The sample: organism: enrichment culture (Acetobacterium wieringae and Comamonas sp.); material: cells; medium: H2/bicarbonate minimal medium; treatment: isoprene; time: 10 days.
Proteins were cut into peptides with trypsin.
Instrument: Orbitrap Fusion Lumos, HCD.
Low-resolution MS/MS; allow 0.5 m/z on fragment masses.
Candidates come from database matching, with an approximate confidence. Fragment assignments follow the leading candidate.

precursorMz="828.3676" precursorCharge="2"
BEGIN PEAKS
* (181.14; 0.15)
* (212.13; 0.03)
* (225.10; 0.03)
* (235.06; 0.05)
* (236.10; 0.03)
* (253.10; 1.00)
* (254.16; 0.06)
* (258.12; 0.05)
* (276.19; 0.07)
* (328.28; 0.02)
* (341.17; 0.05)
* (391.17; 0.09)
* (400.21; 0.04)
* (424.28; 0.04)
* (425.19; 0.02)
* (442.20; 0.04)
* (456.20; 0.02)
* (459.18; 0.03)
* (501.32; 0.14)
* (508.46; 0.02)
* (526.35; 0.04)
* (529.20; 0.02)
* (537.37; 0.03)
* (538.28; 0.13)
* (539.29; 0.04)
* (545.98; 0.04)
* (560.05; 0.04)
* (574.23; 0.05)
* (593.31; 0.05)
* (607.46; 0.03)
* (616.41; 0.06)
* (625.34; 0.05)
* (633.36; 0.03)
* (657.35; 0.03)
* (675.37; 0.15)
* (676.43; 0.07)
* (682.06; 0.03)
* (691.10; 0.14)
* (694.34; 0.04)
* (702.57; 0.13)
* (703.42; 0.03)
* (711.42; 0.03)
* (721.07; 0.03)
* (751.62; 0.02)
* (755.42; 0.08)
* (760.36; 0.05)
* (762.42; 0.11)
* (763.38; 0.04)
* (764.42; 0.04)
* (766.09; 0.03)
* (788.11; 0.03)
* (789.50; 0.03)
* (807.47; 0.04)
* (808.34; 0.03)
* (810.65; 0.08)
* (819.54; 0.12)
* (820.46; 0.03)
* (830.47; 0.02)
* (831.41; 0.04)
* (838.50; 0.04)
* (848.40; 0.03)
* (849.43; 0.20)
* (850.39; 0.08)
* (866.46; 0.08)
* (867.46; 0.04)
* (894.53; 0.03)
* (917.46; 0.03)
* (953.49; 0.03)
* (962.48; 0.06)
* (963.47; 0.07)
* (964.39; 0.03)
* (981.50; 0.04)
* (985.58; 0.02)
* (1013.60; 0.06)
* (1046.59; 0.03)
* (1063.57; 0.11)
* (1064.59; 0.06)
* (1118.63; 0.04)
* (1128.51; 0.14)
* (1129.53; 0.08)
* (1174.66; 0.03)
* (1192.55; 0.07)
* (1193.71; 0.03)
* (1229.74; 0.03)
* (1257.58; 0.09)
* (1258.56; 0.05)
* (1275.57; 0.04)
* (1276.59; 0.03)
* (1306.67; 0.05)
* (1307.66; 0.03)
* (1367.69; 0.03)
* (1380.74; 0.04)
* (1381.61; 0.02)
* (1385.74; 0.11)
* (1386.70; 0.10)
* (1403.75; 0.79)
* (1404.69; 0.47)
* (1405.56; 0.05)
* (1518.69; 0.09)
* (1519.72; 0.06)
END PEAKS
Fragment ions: 276.19 y(2); 391.17 y(3); 538.28 y(4); 675.37 y(5); 762.42 y(6); 849.43 y(7); 962.48 y(8); 1063.57 y(9); 1192.55 y(10); 1306.67 y(11); 1403.75 y(12); 702.57 y(12)(2+); 1518.69 y(13); 253.10 b(2); 593.31 b(5); 694.34 b(6); 807.47 b(7); 894.53 b(8); 981.50 b(9); 1118.63 b(10); 1380.74 b(12); 691.10 b(12)(2+); 657.35 y(5)-H2O; 831.41 y(7)-H2O; 1046.59 y(9)-NH3; 1174.66 y(10)-H2O; 1385.74 y(12)-H2O; 235.06 b(2)-H2O; 963.47 b(9)-H2O; 225.10 a(2); 866.46 a(8); 953.49 a(9); 819.54 precursor-H2O(2+); 539.29 y(4) iso1; 763.38 y(6) iso1; 850.39 y(7) iso1; 1064.59 y(9) iso1; 1193.71 y(10) iso1; 1307.66 y(11) iso1; 1381.61 b(12) iso1; 1404.69 y(12) iso1; 1519.72 y(13) iso1
First choice: HDPNETISSHFDEK [0.99]
Theoretical neutral mass: 1654.7223 Da; Precursor mass error: -1.0 ppm; Share of listed intensity explained: 65%; Bond coverage: 12 of 13; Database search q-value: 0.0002; Residues the ladder does not order: E13-K14